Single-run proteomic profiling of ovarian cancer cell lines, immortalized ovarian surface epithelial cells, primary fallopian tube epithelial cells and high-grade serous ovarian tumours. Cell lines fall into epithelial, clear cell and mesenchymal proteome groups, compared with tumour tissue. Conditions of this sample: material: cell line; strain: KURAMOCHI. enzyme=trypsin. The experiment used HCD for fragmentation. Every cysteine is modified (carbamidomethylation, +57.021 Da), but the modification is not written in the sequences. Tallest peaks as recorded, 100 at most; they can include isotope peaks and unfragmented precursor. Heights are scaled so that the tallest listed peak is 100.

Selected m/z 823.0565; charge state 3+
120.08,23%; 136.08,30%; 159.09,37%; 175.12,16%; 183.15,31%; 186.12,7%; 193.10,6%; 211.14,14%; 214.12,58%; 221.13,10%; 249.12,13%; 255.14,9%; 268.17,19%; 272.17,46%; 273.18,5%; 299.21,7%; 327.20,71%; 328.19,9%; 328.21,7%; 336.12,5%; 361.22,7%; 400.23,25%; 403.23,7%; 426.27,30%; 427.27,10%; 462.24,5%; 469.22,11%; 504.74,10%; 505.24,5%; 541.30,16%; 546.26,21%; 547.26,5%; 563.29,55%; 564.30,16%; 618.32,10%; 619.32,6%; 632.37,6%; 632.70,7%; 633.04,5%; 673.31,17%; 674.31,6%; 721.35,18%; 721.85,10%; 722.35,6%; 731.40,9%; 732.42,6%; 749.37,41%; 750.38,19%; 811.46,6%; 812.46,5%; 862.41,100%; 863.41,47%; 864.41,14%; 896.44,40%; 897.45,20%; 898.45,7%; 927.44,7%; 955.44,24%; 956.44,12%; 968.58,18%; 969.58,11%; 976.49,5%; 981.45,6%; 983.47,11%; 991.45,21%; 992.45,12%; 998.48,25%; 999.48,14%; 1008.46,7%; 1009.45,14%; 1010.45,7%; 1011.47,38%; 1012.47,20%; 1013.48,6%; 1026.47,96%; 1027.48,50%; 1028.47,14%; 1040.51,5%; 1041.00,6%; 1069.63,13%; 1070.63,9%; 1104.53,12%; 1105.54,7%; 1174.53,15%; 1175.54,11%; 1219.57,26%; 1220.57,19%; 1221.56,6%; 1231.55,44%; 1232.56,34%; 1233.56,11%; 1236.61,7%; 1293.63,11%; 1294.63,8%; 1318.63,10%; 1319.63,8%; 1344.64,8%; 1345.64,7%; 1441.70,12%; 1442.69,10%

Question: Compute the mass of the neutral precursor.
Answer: 2466.148 Da, where the mass equals 3 times (m/z − 1.00728).

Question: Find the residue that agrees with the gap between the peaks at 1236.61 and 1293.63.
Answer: They sit 57.02 apart, and that matches glycine (G) (residue mass 57.02).

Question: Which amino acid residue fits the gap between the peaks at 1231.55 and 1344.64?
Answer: Subtraction gives 113.09, which matches the residue mass of leucine or isoleucine (L/I) (113.08).

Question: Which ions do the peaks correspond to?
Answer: 175.12 (y1+) | 272.17 (y2+) | 400.23 (y3+) | 563.29 (y4+) | 749.37 (y5+) | 896.44 (y6+) | 1011.47 (y7+) | 1174.53 (y8+) | 1231.55 (y9+) | 1344.64 (y10+) | 1441.70 (y11+) | 721.35 (y11++) | 1040.51 (y18++) | 673.31 (b5+) | 955.44 (b9+) | 1026.47 (b10+) | 1236.61 (b12+) | 1293.63 (b13+) | 255.14 (y2-NH3+) | 469.22 (b9-H2O++) | 1008.46 (b10-H2O+) | 1009.45 (b10-NH3+) | 504.74 (b10-H2O++) | 927.44 (a9+) | 998.48 (a10+) | 183.15 (internal-PL-CO) | 211.14 (internal-PL) | 268.17 (internal-PLG) | 336.12 (internal-GYD) | 546.26 (internal-PLGYD) | 120.08 (imm. F) | 136.08 (imm. Y) | 159.09 (imm. W) | 273.18 (y2+ isotope) | 505.24 (b10-H2O++ isotope) | 547.26 (internal-PLGYD isotope) | 564.30 (y4+ isotope) | 674.31 (b5+ isotope) | 721.85 (y11++ isotope) | 722.35 (y11++ 2nd isotope) | 750.38 (y5+ isotope) | 897.45 (y6+ isotope) | 898.45 (y6+ 2nd isotope) | 956.44 (b9+ isotope) | 999.48 (a10+ isotope) | 1010.45 (b10-NH3+ isotope) | 1012.47 (y7+ isotope) | 1013.48 (y7+ 2nd isotope) | 1027.48 (b10+ isotope) | 1028.47 (b10+ 2nd isotope) | 1175.54 (y8+ isotope) | 1232.56 (y9+ isotope) | 1233.56 (y9+ 2nd isotope) | 1294.63 (b13+ isotope) | 1345.64 (y10+ isotope) | 1442.69 (y11+ isotope)

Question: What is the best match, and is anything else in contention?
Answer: [Carbamyl]-GTWERPGGAAPLGYDFWYQPR
Confidence in the match: confident